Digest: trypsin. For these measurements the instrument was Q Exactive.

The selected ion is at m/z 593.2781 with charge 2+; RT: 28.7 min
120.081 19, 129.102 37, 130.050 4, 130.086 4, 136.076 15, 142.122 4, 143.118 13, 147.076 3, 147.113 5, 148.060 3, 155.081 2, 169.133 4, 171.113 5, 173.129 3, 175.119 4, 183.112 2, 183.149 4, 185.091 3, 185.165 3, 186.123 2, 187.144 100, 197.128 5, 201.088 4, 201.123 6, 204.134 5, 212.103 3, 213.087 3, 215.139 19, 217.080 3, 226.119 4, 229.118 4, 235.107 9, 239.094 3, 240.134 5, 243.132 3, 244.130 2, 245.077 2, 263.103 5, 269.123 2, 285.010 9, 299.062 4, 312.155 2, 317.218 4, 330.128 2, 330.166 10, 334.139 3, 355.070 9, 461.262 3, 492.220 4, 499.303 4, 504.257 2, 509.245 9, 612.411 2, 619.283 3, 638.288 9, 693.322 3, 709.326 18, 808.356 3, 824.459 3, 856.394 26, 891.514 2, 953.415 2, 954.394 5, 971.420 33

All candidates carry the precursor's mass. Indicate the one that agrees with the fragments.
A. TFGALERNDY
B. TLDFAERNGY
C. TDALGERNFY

TLDFAERNGY (B). Matched ions (b and y): 0 for A, 7 for B and 1 for C.

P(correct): 99%
Interpreted peaks: 509.245 [y4], 638.288 [y5], 709.326 [y6], 856.394 [y7], 971.420 [y8], 215.139 [b2], 330.166 [b3], 492.220 [y4-NH3], 953.415 [y8-H2O], 954.394 [y8-NH3], 197.128 [b2-H2O], 312.155 [b3-H2O], 187.144 [a2], 201.088 [int. AE], 201.123 [int. LD-CO], 229.118 [int. LD], 235.107 [int. DF-CO], 263.103 [int. DF], 334.139 [int. DFA], 504.257 [int. FAER], 120.081 [immonium F], 136.076 [immonium Y]